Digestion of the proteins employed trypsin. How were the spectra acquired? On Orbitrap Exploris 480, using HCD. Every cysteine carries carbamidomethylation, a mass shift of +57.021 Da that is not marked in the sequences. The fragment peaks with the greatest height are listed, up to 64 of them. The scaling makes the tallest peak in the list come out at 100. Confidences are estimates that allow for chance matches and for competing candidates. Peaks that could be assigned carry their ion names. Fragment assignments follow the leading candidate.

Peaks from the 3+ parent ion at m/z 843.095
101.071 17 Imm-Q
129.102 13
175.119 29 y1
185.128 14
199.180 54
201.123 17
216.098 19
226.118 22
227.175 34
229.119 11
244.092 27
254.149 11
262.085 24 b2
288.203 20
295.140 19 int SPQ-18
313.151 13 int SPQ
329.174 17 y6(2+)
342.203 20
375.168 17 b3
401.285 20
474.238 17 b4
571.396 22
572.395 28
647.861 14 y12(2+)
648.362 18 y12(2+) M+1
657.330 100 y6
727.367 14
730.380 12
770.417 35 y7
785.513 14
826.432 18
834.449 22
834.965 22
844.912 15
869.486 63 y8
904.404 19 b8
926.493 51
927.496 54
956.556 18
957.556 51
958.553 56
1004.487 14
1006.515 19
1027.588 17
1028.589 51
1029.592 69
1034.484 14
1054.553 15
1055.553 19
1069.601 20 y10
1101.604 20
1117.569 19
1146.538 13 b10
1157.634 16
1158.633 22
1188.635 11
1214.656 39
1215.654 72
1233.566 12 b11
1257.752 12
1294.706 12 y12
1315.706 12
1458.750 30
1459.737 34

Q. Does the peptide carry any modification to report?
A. Modified: yes (oxidation on M2).

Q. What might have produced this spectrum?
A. NM(ox)IVTDDVIESPQSIVIPEAANR
Confidence in the match: almost certain, 99%
Likely interfering peptide: LLDQGEAGDNVGLLLR (2+), giving b2 227.175, y2 288.203, b3 342.203, y3 401.285, y5 571.396, b7 727.367, y9 956.556, y10 1027.588